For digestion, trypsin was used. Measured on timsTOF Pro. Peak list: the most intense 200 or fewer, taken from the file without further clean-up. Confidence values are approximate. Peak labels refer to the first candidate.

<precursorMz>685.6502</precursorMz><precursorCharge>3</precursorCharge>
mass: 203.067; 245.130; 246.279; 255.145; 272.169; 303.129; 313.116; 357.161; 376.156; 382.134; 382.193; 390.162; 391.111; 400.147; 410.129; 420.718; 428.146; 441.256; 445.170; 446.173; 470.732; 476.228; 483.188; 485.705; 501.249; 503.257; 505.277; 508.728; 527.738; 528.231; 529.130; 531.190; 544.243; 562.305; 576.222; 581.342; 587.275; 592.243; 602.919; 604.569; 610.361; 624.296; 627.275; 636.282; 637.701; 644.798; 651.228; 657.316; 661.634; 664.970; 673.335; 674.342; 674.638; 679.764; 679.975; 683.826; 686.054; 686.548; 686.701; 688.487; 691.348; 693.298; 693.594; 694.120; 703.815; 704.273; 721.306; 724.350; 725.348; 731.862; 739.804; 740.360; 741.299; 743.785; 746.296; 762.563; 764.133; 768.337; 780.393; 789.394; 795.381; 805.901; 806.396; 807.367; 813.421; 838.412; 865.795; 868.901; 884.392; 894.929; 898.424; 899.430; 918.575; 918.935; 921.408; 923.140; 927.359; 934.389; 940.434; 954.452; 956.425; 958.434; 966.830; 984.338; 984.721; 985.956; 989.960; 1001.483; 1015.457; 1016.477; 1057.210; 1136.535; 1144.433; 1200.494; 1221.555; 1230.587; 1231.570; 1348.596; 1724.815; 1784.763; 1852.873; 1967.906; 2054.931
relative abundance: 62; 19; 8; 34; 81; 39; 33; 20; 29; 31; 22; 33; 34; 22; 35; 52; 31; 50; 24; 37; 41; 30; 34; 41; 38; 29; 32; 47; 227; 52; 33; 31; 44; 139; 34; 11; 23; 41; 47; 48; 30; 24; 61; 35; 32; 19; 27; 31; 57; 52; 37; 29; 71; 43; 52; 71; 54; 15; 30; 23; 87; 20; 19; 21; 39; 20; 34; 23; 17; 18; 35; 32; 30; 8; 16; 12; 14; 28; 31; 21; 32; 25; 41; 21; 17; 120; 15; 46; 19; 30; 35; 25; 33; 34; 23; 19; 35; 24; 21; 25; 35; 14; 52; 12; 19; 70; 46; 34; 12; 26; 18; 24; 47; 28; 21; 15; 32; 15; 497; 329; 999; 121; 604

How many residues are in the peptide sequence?
Length: 18 residues.

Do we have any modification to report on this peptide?
No modification to report.

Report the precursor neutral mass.
By the relation M = (m/z − 1.00728) × 3, M is 2053.929 Da.

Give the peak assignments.
505.28 -> y4 | 562.31 -> y5 | 691.35 -> y6 | 838.41 -> y7 | 1001.48 -> y8 | 501.25 -> y8 2+ | 683.83 -> y11 2+ | 740.36 -> y12 2+ | 805.90 -> y13 2+ | 1724.82 -> y14 | 898.42 -> y15 2+ | 1852.87 -> y16 | 1967.91 -> y17 | 203.07 -> b2 | 445.17 -> b5 | 576.22 -> b6 | 527.74 -> b10 2+ | 673.34 -> y6-H2O | 731.86 -> y12-NH3 2+ | 313.12 -> b4-H2O | 428.15 -> b5-NH3 | 921.41 -> b9-H2O | 1200.49 -> b11-NH3 | 679.98 -> parent-NH3 3+ | 2054.93 -> parent | 382.19 -> int MLH | 674.34 -> y6-H2O M+1 | 806.40 -> y13 2+ M+1

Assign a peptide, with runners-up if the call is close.
SDGANMLHLDYFEGLMNK, 0.99

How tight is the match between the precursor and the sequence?
Calculation gives m/z 685.6485, hence an error of +2.4 ppm.

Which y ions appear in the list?
y4, y5, y6, y7, y8, y11, y12, y13, y14, y15, y16 and y17.